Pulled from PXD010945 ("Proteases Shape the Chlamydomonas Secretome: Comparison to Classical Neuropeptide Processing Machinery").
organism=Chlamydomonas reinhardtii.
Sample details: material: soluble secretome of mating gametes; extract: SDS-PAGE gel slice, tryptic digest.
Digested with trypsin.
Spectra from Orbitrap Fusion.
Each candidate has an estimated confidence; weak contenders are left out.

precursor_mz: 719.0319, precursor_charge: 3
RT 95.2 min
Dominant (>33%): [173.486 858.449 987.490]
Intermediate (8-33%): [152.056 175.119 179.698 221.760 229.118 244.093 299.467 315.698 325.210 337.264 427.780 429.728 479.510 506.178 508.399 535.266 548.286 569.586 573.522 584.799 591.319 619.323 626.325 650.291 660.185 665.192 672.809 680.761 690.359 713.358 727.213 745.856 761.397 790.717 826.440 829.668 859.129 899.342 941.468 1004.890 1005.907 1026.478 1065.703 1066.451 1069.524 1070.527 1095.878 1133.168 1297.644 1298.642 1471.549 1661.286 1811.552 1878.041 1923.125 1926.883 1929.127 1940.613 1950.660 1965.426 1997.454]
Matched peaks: y1 +R at 175.119; y4 +IME at 548.286; y5 +A at 619.323; y6 +A at 690.359; y7 +A at 761.397; y8 +P at 858.449; y8 2+ at 429.728; y9 +E at 987.490; b6 at 626.325; b7 +S at 713.358; b8 +I at 826.440; b9 +D at 941.468; b10 +Q at 1069.524; b10 2+ at 535.266; b11 2+ +V at 584.799; b12 +E at 1297.644; internal ID at 229.118; internal DQ at 244.093; b12 13C at 1298.642
First choice: SDRGPISIDQVEPAAAIMER, near certain
Theoretical neutral mass: 2154.0739 Da; Mass error: -0.0 ppm; Bonds covered: 12 of 19; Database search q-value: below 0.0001; Residues the ladder does not order: S1-I6, I17-E19